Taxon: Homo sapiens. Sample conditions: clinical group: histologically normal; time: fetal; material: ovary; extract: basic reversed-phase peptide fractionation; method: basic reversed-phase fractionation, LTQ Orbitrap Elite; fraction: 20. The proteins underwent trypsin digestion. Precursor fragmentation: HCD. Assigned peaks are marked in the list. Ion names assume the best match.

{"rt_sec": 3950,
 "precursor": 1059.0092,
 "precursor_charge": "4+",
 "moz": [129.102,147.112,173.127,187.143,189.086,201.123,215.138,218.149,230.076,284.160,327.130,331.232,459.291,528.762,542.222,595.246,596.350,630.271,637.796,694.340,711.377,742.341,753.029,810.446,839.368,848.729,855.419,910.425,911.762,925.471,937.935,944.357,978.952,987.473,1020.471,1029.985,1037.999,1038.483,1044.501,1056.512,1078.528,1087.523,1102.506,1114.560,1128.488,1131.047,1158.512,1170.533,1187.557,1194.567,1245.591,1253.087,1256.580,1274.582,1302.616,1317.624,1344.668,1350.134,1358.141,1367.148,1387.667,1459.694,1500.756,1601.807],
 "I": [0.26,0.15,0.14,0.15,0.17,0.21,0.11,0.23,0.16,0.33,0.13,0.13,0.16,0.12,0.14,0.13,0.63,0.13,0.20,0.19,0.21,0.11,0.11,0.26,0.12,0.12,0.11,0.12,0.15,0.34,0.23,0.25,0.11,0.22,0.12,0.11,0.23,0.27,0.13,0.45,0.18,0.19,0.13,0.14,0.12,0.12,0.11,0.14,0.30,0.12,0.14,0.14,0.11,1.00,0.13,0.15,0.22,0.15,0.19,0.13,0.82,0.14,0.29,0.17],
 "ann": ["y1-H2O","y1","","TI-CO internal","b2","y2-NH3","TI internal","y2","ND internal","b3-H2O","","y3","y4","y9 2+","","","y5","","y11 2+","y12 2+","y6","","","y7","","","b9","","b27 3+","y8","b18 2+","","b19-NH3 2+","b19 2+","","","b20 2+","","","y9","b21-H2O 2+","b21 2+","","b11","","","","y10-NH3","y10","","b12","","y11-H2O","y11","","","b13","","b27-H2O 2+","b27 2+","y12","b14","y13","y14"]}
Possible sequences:
1. TSLGPNGLDKMMVDKDGDVTVTNDGATILSMMDVDHQIAK: 99%
Mods: none
Calculated monoisotopic mass: 4232.0109 Da
Share of listed intensity explained: 74%
Bonds covered: 24 of 39
Measured neutral mass: 4232.008 Da